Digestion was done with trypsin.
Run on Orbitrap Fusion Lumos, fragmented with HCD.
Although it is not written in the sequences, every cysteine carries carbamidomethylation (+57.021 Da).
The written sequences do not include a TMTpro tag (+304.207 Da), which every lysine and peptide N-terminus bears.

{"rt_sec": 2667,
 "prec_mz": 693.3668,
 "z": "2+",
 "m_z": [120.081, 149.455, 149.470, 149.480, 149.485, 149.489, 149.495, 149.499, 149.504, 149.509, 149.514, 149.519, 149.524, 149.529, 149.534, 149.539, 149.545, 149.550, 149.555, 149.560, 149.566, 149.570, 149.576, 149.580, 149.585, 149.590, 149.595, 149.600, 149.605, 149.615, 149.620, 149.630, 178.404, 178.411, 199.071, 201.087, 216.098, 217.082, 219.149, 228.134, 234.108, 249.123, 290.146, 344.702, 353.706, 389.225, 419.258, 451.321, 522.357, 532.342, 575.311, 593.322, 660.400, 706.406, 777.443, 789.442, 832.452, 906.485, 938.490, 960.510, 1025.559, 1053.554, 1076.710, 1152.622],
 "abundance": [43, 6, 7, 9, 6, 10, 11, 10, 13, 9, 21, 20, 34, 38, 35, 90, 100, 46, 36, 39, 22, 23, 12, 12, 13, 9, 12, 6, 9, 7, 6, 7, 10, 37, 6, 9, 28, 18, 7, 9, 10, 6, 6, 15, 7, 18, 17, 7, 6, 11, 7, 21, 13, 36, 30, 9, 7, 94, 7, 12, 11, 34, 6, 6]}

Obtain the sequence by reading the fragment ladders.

Neutral precursor mass: 1384.719 Da, from m/z 693.3668 at charge 2+.

In the b series, reading runs from the N-terminus and begins at a proton (1.007):
b1 419.258: +418.251 = N with the terminal +304.21
b3 593.322: +174.064 = a gap consistent with S + S
b4 706.406: +113.084 = L/I
b5 777.443: +71.037 = A
b6 906.485: +129.042 = E
b7 1053.554: +147.069 = F
b8 1152.622: +99.068 = V
The last b ion falls 215.09 short of MH+ minus water, which corresponds to a gap consistent with N + T, or Q + S

Putting the steps together: N[174.064 Da]LAEFV[215.09 Da]. This is not a full sequence. Each L may be isoleucine.

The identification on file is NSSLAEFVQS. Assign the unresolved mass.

Gap 174.064 -> SS (174.064)
Gap 215.09 -> QS (215.091)
Total: 1384.716 Da calculated, 1384.719 Da from the precursor.

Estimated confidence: 0.99
Peaks accounted for: 906.485 b6, 120.081 immonium F, 706.406 b4, 1053.554 b7, 777.443 b5, 216.098 y2-H2O, 593.322 b3, 217.082 y2-NH3, 419.258 b1, 1025.559 a7, 234.108 y2, 575.311 b3-H2O, 1152.622 b8